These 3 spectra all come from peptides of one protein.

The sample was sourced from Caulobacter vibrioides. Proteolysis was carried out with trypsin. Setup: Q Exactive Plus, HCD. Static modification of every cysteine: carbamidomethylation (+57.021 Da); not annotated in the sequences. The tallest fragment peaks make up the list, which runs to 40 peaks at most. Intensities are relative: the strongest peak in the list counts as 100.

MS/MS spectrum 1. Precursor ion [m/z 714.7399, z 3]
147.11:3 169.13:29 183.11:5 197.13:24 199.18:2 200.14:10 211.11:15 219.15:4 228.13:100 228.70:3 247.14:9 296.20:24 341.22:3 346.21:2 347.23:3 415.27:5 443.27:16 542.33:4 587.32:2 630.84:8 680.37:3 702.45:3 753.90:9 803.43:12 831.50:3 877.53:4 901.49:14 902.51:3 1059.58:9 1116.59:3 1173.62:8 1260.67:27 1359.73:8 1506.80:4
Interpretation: LNIPVVFVSGGPMEAGKVTVK, probability 0.99
Labelled peaks: y1 = 147.11; int(PV-CO) = 169.13; int(PV) = 197.13; a2 = 200.14; b2-NH3 = 211.11; int(VF-CO) = 219.15; b2 = 228.13; int(VF) = 247.14; int(PVV) = 296.20; b3 = 341.22; int(VVF) = 346.21; y3 = 347.23; int(PVVF) = 443.27; int(PVVFV) = 542.33; y12++ = 587.32; y13++ = 630.84; y14++ = 680.37; y7 = 702.45; y15++ = 753.90; y16++ = 803.43; y8 = 831.50; y18++ = 901.49; y10 = 1059.58; y11 = 1116.59; y12 = 1173.62; y13 = 1260.67; y14 = 1359.73; y15 = 1506.80

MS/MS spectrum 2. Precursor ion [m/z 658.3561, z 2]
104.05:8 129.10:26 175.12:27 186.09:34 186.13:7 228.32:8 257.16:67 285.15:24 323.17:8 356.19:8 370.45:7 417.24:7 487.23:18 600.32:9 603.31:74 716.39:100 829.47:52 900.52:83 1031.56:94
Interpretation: AGGVMAILGELER, probability 0.99
Labelled peaks: immonium M = 104.05; y1 = 175.12; b3 = 186.09; a4 = 257.16; b4 = 285.15; y3 = 417.24; b6 = 487.23; b7 = 600.32; y5 = 603.31; y6 = 716.39; y7 = 829.47; y8 = 900.52; y9 = 1031.56

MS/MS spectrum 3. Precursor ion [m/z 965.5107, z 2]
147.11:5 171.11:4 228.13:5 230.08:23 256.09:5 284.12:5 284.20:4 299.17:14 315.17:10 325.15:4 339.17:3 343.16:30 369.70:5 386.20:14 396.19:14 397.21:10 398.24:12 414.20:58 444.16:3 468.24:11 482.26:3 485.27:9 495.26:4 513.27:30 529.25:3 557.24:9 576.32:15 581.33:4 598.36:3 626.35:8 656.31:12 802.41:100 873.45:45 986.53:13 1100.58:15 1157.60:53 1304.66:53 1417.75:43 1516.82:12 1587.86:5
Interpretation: DGGLAVLFGNLAPEGCIVK, probability 0.99
Labelled peaks: y1 = 147.11; int(GL) = 171.11; int(NL) = 228.13; b3 = 230.08; int(PEG) = 284.12; int(NLA) = 299.17; a4 = 315.17; b4-H2O = 325.15; b4 = 343.16; a5 = 386.20; b5-H2O = 396.19; b5 = 414.20; int(PEGC) = 444.16; a6 = 485.27; b6-H2O = 495.26; b6 = 513.27; int(PEGCI) = 557.24; y5 = 576.32; a7 = 598.36; b7 = 626.35; int(PEGCIV) = 656.31; y7 = 802.41; y8 = 873.45; y9 = 986.53; y10 = 1100.58; y11 = 1157.60; y12 = 1304.66; y13 = 1417.75; y14 = 1516.82; y15 = 1587.86

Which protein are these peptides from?
Dihydroxy-acid dehydratase (ilvD, B8H367).

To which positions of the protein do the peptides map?
LNIPVVFVSGGPMEAGKVTVK (136-156), AGGVMAILGELER (329-341), DGGLAVLFGNLAPEGCIVK (419-437).

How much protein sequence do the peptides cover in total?
covered=53; length=617 residues; coverage=9%